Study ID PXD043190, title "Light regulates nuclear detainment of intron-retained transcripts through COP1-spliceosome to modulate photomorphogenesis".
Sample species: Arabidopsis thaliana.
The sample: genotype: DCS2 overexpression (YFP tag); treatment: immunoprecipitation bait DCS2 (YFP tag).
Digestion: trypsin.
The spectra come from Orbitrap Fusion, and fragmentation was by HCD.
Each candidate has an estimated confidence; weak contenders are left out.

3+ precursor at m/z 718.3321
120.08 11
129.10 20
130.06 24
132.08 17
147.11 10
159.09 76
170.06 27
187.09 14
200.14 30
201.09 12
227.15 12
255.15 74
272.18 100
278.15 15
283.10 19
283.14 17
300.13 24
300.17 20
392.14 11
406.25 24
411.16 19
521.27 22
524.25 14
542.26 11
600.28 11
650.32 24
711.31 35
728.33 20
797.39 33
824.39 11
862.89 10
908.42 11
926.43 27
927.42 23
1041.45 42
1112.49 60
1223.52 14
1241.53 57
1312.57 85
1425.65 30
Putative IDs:
- WLEGNQLAEADEFEDKMK: very high, 99%
PTMs: none
Elemental formula: C94H141N23O33S
Precursor error: -1.8 ppm
Backbone bonds with an ion: 15 of 17
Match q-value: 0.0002
Observed mass: 2151.974 Da
Peaks accounted for:
120.08 11 imm F
129.10 20 y1-H2O+
130.06 24 ?
132.08 17 ?
147.11 10 y1+
159.09 76 imm W
170.06 27 ?
187.09 14 ?
200.14 30 ?
201.09 12 AE internal
227.15 12 ?
255.15 74 ?
272.18 100 a2+
278.15 15 y2+
283.10 19 ?
283.14 17 ?
300.13 24 GNQ internal
300.17 20 b2+
392.14 11 DEF internal
406.25 24 y3+
411.16 19 ?
521.27 22 y4+
524.25 14 ?
542.26 11 ?
600.28 11 b5+
650.32 24 y5+
711.31 35 b6-NH3+
728.33 20 b6+
797.39 33 y6+
824.39 11 b7-NH3+
862.89 10 y15++
908.42 11 y7-H2O+
926.43 27 y7+
927.42 23 y16++
1041.45 42 y8+
1112.49 60 y9+
1223.52 14 y10-H2O+
1241.53 57 y10+
1312.57 85 y11+
1425.65 30 y12+